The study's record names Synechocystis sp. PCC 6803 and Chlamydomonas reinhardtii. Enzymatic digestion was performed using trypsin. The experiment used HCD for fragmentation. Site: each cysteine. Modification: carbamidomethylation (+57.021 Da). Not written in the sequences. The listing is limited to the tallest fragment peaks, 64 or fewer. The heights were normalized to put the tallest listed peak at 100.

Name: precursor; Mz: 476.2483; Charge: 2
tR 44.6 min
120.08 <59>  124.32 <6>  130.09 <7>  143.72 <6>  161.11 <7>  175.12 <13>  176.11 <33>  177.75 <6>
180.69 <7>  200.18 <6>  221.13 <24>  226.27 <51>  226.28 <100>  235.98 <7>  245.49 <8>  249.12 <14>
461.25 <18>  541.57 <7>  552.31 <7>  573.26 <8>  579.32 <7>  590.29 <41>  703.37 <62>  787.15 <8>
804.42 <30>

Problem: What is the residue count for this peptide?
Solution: It contains 8 residues.

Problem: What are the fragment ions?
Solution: [(175.12, "y1"), (461.25, "y4"), (590.29, "y5"), (703.37, "y6"), (804.42, "y7"), (249.12, "b2"), (573.26, "y5-NH3"), (221.13, "a2"), (120.08, "F immonium")]

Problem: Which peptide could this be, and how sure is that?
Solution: FTIENATR
Match confidence: firm
Also possible: none

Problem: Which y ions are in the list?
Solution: y1, y4, y5, y6 and y7.